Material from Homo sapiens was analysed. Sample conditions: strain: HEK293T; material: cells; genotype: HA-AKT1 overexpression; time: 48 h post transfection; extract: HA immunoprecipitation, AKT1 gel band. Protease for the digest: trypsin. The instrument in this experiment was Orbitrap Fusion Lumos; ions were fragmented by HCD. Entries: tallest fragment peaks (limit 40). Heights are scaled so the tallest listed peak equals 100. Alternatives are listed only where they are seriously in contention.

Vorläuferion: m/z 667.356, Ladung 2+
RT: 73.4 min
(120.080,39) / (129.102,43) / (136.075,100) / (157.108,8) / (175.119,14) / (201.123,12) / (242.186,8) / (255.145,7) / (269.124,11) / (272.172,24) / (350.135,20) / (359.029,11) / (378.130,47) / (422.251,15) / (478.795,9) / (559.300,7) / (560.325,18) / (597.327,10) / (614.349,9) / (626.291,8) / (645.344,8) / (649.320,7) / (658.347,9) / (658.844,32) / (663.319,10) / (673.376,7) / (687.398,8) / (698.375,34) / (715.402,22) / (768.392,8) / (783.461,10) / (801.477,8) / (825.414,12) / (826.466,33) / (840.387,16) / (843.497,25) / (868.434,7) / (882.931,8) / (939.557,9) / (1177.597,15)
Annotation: y1 +R (175.12), y2 +P (272.17), y4 +WR (614.35), y5 +T (715.40), y6 +K (843.50), y6 2+ (422.25), y7 2+ +I (478.80), y8 2+ +Y (560.33), b3 +(fo)-GEY (378.13), y1-H2O (157.11), y2-NH3 (255.15), y4-NH3 (597.33), y5-NH3 (698.38), y6-NH3 (826.47), y7-NH3 (939.56), a3 (350.14), prec-H2O 2+ (658.35), prec-NH3 2+ (658.84), int(IK) (242.19), Imm-Y (136.08)
Best candidate: (fo)-GEYIKTWRPR (0.90)
Modified residues: formylation on the N-terminus
Elemental formula: C61H92N18O16
Theoretical neutral mass: 1332.6939 Da
Share of listed intensity explained: 64%
Bond coverage: 7 of 9
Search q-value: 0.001
Residues whose order the peaks leave open: G1-E2, W7-R8